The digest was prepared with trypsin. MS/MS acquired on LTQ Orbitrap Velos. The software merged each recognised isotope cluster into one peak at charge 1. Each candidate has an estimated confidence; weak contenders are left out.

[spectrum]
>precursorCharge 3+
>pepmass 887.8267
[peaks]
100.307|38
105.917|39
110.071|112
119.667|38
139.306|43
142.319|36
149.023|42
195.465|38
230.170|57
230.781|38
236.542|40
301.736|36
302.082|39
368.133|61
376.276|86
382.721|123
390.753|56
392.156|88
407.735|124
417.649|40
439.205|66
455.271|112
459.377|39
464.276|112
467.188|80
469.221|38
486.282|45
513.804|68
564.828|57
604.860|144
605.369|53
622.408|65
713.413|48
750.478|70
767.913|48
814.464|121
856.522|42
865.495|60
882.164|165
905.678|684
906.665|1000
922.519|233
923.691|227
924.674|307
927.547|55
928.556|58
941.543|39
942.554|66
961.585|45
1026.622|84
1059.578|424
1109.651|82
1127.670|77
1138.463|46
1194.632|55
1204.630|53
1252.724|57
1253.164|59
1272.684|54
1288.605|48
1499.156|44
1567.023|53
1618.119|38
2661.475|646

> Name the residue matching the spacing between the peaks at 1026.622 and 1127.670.
Spacing 101.048 -> threonine (T), residue mass 101.048.

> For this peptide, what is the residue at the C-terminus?
K = lysine.

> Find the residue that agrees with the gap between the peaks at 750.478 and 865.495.
A gap of 115.017 fits aspartate (D), residue mass 115.027.

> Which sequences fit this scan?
{"(+229.16)-NAALNTIVTVYNVHGDQVFK(+229.16)": 0.99}

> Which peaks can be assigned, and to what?
- 110.071: H immonium
- 230.170: whole tag
- 376.276: y1
- 486.282: b3
- 622.408: y3
- 713.413: b5
- 750.478: y4
- 767.913: y11^2
- 814.464: b6
- 865.495: y5
- 882.164: parent-NH3^3
- 922.519: y6
- 927.547: b7
- 928.556: b7 isotope
- 1026.622: b8
- 1059.578: y7
- 1109.651: b9-H2O
- 1127.670: b9
- 1272.684: y9
- 2661.475: parent